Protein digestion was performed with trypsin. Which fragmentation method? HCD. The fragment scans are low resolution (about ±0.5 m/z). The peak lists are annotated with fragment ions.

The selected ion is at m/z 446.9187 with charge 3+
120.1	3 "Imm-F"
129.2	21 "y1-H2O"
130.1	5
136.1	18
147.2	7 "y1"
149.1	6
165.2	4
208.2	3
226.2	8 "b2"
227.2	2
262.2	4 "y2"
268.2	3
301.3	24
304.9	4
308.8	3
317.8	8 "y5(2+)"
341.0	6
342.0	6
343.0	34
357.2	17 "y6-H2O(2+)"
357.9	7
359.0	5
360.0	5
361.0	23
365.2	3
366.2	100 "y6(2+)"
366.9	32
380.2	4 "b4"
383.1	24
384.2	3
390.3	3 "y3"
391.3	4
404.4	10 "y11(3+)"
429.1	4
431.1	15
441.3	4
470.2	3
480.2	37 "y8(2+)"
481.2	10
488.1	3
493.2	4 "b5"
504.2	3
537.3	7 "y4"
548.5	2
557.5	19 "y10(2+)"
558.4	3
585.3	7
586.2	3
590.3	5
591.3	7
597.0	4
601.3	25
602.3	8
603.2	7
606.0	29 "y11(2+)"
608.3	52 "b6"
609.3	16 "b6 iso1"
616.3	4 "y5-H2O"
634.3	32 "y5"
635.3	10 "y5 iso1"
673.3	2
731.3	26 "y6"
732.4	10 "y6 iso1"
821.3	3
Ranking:
1. KPPGLDPPFKDK | 0.99
Modified residues: none
Error: -0.0 ppm
Intensity explained: 56%
Bond coverage: 10 of 11